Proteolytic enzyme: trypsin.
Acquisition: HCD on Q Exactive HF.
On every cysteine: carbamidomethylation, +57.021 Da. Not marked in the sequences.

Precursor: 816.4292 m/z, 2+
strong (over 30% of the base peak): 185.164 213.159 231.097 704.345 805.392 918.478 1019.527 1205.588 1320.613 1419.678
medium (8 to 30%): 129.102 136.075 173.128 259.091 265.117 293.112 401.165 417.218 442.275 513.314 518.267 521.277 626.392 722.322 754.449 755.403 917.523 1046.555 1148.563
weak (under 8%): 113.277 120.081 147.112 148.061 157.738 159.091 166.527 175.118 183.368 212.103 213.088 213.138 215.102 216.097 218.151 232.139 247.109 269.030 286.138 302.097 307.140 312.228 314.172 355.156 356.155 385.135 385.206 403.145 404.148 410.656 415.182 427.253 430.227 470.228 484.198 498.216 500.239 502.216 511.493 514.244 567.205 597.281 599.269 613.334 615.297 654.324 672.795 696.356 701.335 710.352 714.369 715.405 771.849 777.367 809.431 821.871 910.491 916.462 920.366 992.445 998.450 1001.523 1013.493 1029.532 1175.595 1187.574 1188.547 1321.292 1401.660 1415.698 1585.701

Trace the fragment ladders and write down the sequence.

The precursor at m/z 816.4292, charge 2+, has a neutral mass of 1630.844 Da.

Reading the y ions from the C-terminus, with water plus a proton (19.018) as the start:
y1 175.118: +156.100 = R
y2 232.139: +57.021 = G
y4 417.218: +185.079 = a gap consistent with A + N, or G + Q
y5 518.267: +101.049 = T
y6 704.345: +186.078 = W
y7 805.392: +101.047 = T
y8 918.478: +113.086 = L/I
y9 1019.527: +101.049 = T
y10 1148.563: +129.036 = E
y11 1205.588: +57.025 = G
y12 1320.613: +115.025 = D
y13 1419.678: +99.065 = V
Gap from the last y ion to MH+: 212.17 = a stretch of undetermined residues

b ions: N-terminus first, starting mass one proton (1.007):
b2 213.159: +212.152 = a gap consistent with L/I + V
b3 312.228: +99.069 = V
b4 427.253: +115.025 = D
b ion 714.369: +287.116 = a gap consistent with T + W

That gives [212.152 Da]VDGETLTWT[185.079 Da]GR; these steps do not settle the rest. L stands for leucine or isoleucine, which have the same mass.

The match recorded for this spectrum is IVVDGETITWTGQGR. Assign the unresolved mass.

IV accounts for the 212.152 gap (calc. 212.152).
GQ accounts for the 185.079 gap (calc. 185.080).
Peptide mass: 1630.831 Da (calculated).

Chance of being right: 0.90
What each peak is: 159.091 (imm. W), 175.118 (y1), 185.164 (a2), 213.088 (int(ET-H2O)), 213.159 (b2), 215.102 (int(VD)), 231.097 (int(ET)), 232.139 (y2), 302.097 (int(DGE)), 312.228 (b3), 314.172 (int(VVD)), 401.165 (int(VDGE)), 403.145 (int(DGET)), 417.218 (y4), 427.253 (b4), 518.267 (y5), 696.356 (b7-H2O), 701.335 (y13-H2O(2+)), 704.345 (y6), 710.352 (y13(2+)), 714.369 (b7), 805.392 (y7), 809.431 (b8-H2O), 910.491 (b9-H2O), 918.478 (y8), 1001.523 (y9-H2O), 1019.527 (y9), 1148.563 (y10), 1187.574 (y11-H2O), 1188.547 (y11-NH3), 1205.588 (y11), 1320.613 (y12), 1401.660 (y13-H2O), 1419.678 (y13)